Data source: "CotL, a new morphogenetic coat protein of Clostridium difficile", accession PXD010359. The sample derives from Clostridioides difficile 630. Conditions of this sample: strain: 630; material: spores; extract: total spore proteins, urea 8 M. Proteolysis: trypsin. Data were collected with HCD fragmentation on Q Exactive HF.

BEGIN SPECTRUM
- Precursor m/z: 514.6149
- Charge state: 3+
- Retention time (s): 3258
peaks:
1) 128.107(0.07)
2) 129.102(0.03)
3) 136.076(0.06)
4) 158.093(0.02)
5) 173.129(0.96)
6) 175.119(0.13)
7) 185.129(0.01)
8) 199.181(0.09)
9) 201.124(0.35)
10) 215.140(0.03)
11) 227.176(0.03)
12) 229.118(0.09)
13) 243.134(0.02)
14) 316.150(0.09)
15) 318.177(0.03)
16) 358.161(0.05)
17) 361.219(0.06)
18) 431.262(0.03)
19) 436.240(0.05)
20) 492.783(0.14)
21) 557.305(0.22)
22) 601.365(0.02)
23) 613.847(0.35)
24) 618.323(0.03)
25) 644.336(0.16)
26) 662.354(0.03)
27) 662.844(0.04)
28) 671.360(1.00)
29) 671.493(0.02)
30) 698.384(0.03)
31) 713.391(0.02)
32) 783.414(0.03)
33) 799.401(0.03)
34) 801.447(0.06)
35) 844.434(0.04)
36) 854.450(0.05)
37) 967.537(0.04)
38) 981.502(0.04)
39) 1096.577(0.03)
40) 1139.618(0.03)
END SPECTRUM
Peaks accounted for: 158.093 -> y1-NH3, 173.129 -> a2, 175.119 -> y1, 185.129 -> internal LA, 201.124 -> b2, 215.140 -> internal IE-CO, 229.118 -> internal ID, 243.134 -> internal IE, 316.150 -> b3, 358.161 -> internal DIE, 361.219 -> y3, 436.240 -> y8++, 492.783 -> y9++, 557.305 -> y10++, 613.847 -> y11++, 644.336 -> y6, 662.354 -> y12-H2O++, 662.844 -> y12-NH3++, 671.360 -> b6, 783.414 -> y7-NH3, 854.450 -> y8-NH3, 967.537 -> y9-NH3, 1096.577 -> y10-NH3
Interpretation: SIDIELARPGESVR (confident)
Elemental formula: C65H112N20O23 | Monoisotopic mass: 1540.8209 Da | Mass error: +1.3 ppm | Backbone bonds with an ion: 8 of 13 | Order not fixed by the main ion series: S1-I2, A7-R8, P9-E11, S12-V13